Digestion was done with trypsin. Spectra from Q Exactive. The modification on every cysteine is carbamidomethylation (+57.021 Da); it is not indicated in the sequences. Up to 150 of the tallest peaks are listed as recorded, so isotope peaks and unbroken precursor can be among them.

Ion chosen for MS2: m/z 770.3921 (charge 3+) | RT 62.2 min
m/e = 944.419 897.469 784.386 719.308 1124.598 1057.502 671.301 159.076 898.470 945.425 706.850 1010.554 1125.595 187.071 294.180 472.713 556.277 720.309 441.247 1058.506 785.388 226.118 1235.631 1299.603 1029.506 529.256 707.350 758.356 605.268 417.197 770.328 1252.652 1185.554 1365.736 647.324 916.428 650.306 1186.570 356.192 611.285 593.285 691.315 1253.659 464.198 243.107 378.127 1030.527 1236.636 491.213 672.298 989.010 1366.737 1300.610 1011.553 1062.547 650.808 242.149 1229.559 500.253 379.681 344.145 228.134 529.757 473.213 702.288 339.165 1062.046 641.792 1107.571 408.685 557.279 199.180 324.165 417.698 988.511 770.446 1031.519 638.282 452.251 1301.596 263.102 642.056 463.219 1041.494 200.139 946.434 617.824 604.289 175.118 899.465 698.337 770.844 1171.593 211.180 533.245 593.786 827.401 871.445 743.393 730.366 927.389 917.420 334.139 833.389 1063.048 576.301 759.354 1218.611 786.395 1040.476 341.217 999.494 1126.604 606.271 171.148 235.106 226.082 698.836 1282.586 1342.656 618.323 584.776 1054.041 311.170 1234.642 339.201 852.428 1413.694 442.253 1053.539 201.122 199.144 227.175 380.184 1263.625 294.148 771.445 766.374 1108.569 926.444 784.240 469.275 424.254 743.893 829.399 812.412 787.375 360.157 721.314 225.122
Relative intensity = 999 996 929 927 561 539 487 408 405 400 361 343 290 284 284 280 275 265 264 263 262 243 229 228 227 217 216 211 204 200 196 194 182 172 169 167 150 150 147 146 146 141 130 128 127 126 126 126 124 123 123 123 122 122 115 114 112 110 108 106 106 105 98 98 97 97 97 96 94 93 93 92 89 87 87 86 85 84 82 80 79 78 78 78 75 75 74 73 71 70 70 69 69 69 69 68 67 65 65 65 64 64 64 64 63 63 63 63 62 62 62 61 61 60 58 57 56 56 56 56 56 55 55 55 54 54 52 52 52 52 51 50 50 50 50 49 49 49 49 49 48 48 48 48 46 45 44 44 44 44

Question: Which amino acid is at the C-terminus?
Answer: Lysine [K].

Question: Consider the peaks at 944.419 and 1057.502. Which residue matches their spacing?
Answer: Spacing 113.083 -> leucine or isoleucine (L/I), residue mass 113.084.

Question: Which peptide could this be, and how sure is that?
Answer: DAFDRNPQLQNLLLDDFFK (prob. 99%)

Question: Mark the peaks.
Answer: 159.08 a2, 187.07 b2, 199.18 LL-28 internal, 200.14 NL-28 internal, 226.12 PQ internal, 227.18 LL internal, 228.13 NL internal, 235.11 FD-28 internal, 242.15 QL internal, 243.11 QN internal, 263.10 FD internal, 294.18 y2, 334.14 b3, 339.20 PQL internal, 341.22 NLL internal, 344.15 LDD internal, 356.19 LQN internal, 360.16 b6^2, 378.13 DDF internal, 408.69 b7^2, 441.25 y3, 442.25 y3 M+1, 464.20 b8-17^2, 469.28 LQNL internal, 472.71 b8^2, 473.21 b8^2 M+1, 491.21 LDDF internal, 529.26 b9^2, 529.76 b9^2 M+1, 533.25 FDRN internal, 556.28 y4, 557.28 y4 M+1, 584.78 b10-17^2, 593.29 b10^2, 593.79 b10^2 M+1, 605.27 b5, 606.27 b5 M+1, 617.82 y10-18^2, 618.32 y10-18^2 M+1, 641.79 b11-17^2, 650.31 b11^2, 650.81 b11^2 M+1, 671.30 y5, 691.32 a6, 698.34 b12-17^2, 698.84 b12-17^2 M+1, 702.29 b6-17, 706.85 b12^2, 707.35 b12^2 M+1, 719.31 b6, 720.31 b6 M+1, 721.31 b6 M+2, 766.37 y6-18, 784.39 y6, 785.39 y6 M+1, 786.40 y6 M+2, 897.47 y7, 898.47 y7 M+1, 916.43 a8, 926.44 b16-17^2, 927.39 b8-17, 944.42 b8, 945.43 b8 M+1, 946.43 b8 M+2, 988.51 y16^2, 989.01 y16^2 M+1, 999.49 b17-18^2, 1010.55 y8, 1011.55 y8 M+1, 1029.51 a9, 1040.48 b9-17, 1053.54 y17-17^2, 1054.04 y17-17^2 M+1, 1057.50 b9, 1058.51 b9 M+1, 1062.05 y17^2, 1062.55 y17^2 M+1, 1063.05 y17^2 M+2, 1107.57 y9-17, 1108.57 y9-17 M+1, 1124.60 y9, 1125.60 y9 M+1, 1126.60 y9 M+2, 1185.55 b10, 1234.64 y10-18, 1235.63 y10-17, 1236.64 y10-17 M+1, 1252.65 y10, 1253.66 y10 M+1, 1282.59 b11-17, 1299.60 b11, 1300.61 b11 M+1, 1365.74 y11, 1366.74 y11 M+1

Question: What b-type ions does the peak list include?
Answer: b2, b3, b5, b6, b7, b8, b9, b10, b11 and b12.